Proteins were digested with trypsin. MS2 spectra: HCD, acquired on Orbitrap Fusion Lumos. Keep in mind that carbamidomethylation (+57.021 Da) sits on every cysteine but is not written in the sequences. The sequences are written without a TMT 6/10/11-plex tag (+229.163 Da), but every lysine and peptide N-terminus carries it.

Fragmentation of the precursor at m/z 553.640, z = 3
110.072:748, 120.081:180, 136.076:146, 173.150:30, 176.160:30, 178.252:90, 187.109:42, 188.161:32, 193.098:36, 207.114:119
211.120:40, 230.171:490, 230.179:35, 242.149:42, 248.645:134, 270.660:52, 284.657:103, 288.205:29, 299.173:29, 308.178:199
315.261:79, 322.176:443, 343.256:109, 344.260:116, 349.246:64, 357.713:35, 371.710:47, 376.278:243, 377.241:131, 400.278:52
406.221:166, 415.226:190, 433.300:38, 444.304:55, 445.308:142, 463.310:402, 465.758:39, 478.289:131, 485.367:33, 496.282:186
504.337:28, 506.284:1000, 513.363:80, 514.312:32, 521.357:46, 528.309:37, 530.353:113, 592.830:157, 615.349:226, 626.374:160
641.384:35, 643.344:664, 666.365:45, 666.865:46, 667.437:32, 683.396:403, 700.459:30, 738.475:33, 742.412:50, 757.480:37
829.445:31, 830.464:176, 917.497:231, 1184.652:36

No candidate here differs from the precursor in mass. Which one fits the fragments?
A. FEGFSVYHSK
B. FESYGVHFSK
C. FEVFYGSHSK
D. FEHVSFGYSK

Select D (FEHVSFGYSK).

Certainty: very strong
Assigned peaks: 110.072 (immonium H); 120.081 (immonium F); 136.076 (immonium Y); 187.109 (int. VS); 230.171 (cleaved tag); 322.176 (b3++); 349.246 (a1); 371.710 (b4++); 376.278 (y1); 377.241 (b1); 406.221 (b5-H2O++); 415.226 (b5++); 463.310 (y2); 478.289 (a2); 506.284 (b2); 615.349 (a3); 626.374 (y3); 643.344 (b3); 666.365 (y4-NH3); 683.396 (y4); 742.412 (b4); 829.445 (b5); 830.464 (y5); 917.497 (y6)